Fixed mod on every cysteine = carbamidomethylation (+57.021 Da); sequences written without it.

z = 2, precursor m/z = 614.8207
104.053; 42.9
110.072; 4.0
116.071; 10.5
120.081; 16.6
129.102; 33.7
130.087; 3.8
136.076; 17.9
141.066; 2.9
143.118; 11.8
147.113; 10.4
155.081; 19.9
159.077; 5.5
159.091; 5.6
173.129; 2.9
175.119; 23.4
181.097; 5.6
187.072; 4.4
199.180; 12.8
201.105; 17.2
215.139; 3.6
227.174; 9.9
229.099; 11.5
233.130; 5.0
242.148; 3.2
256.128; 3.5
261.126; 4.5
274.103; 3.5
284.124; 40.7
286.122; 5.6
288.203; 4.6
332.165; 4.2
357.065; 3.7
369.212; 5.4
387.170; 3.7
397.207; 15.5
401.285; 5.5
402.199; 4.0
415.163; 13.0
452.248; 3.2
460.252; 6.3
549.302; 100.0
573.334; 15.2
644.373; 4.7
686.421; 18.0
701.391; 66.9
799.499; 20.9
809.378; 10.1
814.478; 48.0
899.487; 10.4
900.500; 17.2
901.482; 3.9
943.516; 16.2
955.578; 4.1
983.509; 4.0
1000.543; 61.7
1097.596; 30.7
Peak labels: y1 +R at 175.119 | y2 +L at 288.203 | y3 +L at 401.285 | y5 +NE at 644.373 | y6 +G at 701.391 | y7 +L at 814.478 | y8 +E at 943.516 | y9 +G at 1000.543 | y10 +P at 1097.596 | y10++ at 549.302 | b2 +MP at 229.099 | b3 +G at 286.122 | b4 +E at 415.163 | y9-NH3 at 983.509 | a2 at 201.105 | a4 at 387.170 | int. PG at 155.081 | int. GE-CO at 159.077 | int. GE at 187.072 | int. LL-CO at 199.180 | int. LL at 227.174 | int. PGE at 284.124 | int. PGEL at 397.207 | immonium M at 104.053
Proposed peptides:
1) MPGELGNELLR (firm, 99%)
Modified residues: none; Calculated monoisotopic mass: 1227.6282 Da; Mass error: -1.1 ppm; Intensity explained: 67%; Neutral mass: 1227.627 Da

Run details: The sample was digested using trypsin. Setup: Q Exactive HF, HCD.